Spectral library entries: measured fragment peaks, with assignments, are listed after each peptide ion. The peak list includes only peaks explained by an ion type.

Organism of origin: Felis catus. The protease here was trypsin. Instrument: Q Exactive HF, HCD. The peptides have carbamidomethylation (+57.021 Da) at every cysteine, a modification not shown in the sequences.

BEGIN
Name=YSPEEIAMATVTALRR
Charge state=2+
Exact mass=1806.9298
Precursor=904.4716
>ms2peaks
136.076 590 = imm(Y)
157.098 56 = internal SP-CO
175.119 622 = y(1)
185.093 94 = internal SP
185.129 60 = internal IA
199.108 177 = internal PE-CO
201.124 74 = internal TV
215.140 48 = internal EI-CO
223.108 142 = a(2)
227.103 392 = internal PE
243.134 74 = internal EI
251.103 59 = b(2)
259.093 48 = internal EE
314.136 74 = internal SPE
356.146 701 = internal PEE
469.231 191 = internal PEEI
509.795 63 = y(9)^2
540.265 105 = internal PEEIA
545.317 105 = y(10)^2
599.367 83 = y(5)-NH3
601.855 223 = y(11)^2
606.245 68 = b(5)
616.385 53 = y(5)
666.379 244 = y(12)^2
698.429 57 = y(6)-NH3
730.901 48 = y(13)^2
770.425 81 = y(14)-H2O^2
770.917 100 = y(14)-NH3^2
779.426 1000 = y(14)^2
799.483 120 = y(7)-NH3
816.502 84 = y(7)
822.941 258 = y(15)^2
870.519 184 = y(8)-NH3
887.553 122 = y(8)
895.471 265 = precursor-H2O^2
1001.557 203 = y(9)-NH3
1018.587 116 = y(9)
1072.593 320 = y(10)-NH3
1089.622 219 = y(10)
1185.681 117 = y(11)-NH3
1202.706 86 = y(11)
1314.718 69 = y(12)-NH3
1331.747 51 = y(12)
1443.765 56 = y(13)-NH3
1633.834 92 = b(15)
END
Confidence in the match: confident

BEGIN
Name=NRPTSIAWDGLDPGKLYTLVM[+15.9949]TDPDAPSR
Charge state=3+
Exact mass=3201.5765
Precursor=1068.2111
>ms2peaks
158.093 57 = y(1)-NH3
159.092 110 = imm(W)
175.119 450 = y(1)
245.127 48 = y(2)-NH3
254.124 125 = b(2)-NH3
271.152 123 = b(2)
283.177 503 = internal PGK
284.125 102 = internal PDA
359.204 121 = y(3)
360.193 117 = internal LVM[+15.9949]
396.261 188 = internal PGKL
398.203 97 = internal DPGK
430.242 999 = y(4)
559.328 50 = internal PGKLY
642.322 1000 = y(6)
669.371 47 = b(6)
712.408 116 = a(7)
740.407 175 = b(7)
757.355 47 = y(7)
861.445 122 = b(16)^2
1040.501 225 = y(10)-CH4SO
1041.514 422 = b(9)
1098.532 56 = b(10)
1104.501 49 = y(10)
1153.583 122 = y(11)-CH4SO
1183.629 86 = a(11)
1211.609 104 = b(11)
1217.582 55 = y(11)
1254.640 209 = y(12)-CH4SO
1326.648 949 = b(12)
1417.695 215 = y(13)-CH4SO
1481.703 105 = y(13)
END
Confidence in the match: confident